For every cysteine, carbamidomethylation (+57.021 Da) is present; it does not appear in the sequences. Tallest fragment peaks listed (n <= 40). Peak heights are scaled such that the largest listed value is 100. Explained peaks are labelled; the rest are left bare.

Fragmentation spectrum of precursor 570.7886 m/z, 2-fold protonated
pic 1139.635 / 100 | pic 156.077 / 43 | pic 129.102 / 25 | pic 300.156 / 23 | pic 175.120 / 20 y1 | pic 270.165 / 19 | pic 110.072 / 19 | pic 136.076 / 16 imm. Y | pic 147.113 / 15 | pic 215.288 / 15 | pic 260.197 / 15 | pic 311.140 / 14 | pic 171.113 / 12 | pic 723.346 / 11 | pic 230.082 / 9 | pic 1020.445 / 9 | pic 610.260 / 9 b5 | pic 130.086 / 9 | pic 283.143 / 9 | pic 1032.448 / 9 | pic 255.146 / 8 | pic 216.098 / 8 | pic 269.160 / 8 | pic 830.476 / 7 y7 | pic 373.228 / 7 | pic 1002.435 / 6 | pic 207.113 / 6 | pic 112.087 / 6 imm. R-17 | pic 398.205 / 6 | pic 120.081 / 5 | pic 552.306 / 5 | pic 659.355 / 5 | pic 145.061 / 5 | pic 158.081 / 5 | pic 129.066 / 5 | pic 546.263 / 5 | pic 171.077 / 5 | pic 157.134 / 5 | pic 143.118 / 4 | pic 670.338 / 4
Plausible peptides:
* YM[+15.9949]IEGDLKR (0.70)
* DSYERMVIK (0.05)

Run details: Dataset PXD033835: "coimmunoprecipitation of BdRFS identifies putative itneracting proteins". Sample from Brachypodium distachyon. Sample conditions: material: leaf; health: healthy; extract: co-immunoprecipitation eluate, in-gel trypsin digest. The protease used was trypsin. Source instrument: Q Exactive HF. The peak lists were processed by MaxQuant, which moves fragments of known charge to their 1+ m/z.